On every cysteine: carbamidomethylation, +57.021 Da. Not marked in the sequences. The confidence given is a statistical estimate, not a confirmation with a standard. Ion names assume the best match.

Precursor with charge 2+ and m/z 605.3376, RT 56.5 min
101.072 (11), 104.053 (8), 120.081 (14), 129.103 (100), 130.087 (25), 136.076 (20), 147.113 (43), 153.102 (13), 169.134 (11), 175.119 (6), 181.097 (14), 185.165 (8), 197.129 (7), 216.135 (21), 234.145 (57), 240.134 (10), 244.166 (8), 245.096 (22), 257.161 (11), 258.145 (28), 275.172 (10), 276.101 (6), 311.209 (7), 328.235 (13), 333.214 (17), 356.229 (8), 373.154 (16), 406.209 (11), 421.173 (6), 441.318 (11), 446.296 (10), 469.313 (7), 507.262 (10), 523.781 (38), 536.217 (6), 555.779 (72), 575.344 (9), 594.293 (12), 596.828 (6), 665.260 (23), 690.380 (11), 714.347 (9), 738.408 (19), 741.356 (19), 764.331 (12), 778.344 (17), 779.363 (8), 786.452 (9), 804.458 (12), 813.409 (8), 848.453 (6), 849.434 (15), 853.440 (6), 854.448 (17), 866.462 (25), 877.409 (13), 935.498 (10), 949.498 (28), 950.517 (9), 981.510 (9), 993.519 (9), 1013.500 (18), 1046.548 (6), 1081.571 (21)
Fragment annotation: imm. Q 101.072; imm. M 104.053; imm. F 120.081; y1-18 129.103; y1-17 130.087; y1 147.113; y2-18 257.161; y2-17 258.145; y2 275.172; a4 328.235; b4 356.229; y3 406.209; a5 441.318; b5 469.313; y4 507.262; b10-17^2 523.781; y5 594.293; precursor-17^2 596.828; y6 741.356; b8-18 786.452; b8 804.458; y7 854.448; b9 935.498; y8-17 950.517; b10-17 1046.548; y10 1081.571
Top hit: KGGIIFSTMQK, 99%
Mass error: +1.6 ppm; Matched intensity: 45%; Backbone bonds with an ion: 8 of 10; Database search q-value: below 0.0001; Protein match: Type I restriction enzyme endonuclease subunit (hsdR, A0AAI8QI75); Order not shown by the fragments: G2-I4
Probably mixed in: VPM[+15.9949]QYEIVSK/2 at m/z 605.31, with b2 197.129; y2 234.145; y3 333.214; y4 446.296; y5 575.344; y6 738.408; b6 764.331; y7 866.462; b7 877.409; y8 1013.500

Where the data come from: Origin (species): Helicobacter cinaedi CCUG 18818 = ATCC BAA-847. The sample: strain: ATCC BAA-847. Digestion: trypsin. Instrument used: Q Exactive HF.